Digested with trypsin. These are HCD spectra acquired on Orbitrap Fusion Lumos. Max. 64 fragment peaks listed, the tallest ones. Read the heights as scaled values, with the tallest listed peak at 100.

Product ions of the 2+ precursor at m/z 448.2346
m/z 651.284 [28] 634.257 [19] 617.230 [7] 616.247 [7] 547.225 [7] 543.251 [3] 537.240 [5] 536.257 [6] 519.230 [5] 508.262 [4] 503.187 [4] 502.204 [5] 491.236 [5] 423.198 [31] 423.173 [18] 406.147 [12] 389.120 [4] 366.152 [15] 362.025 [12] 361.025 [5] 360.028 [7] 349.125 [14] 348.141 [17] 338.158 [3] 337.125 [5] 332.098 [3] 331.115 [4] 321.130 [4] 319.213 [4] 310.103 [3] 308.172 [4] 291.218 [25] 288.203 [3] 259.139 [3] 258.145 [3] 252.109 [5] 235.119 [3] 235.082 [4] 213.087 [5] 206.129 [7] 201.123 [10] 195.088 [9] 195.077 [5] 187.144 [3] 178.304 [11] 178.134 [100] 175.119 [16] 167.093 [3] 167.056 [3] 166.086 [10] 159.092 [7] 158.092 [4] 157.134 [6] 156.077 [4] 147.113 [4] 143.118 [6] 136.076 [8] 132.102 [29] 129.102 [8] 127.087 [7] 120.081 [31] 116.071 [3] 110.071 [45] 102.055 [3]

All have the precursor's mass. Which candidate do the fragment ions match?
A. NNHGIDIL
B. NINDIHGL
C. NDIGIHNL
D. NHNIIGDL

A
Totals of matched b and y ions: 5 for A, 1 for B, 1 for C and 3 for D.

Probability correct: 95%
Annotated peaks: 132.102 y1, 366.152 b3, 423.173 b4, 536.257 b5, 651.284 b6, 348.141 b3-H2O, 349.125 b3-NH3, 406.147 b4-NH3, 519.230 b5-NH3, 634.257 b6-NH3, 338.158 a3, 508.262 a5, 308.172 int(HGI), 423.198 int(HGID), 110.071 Imm-H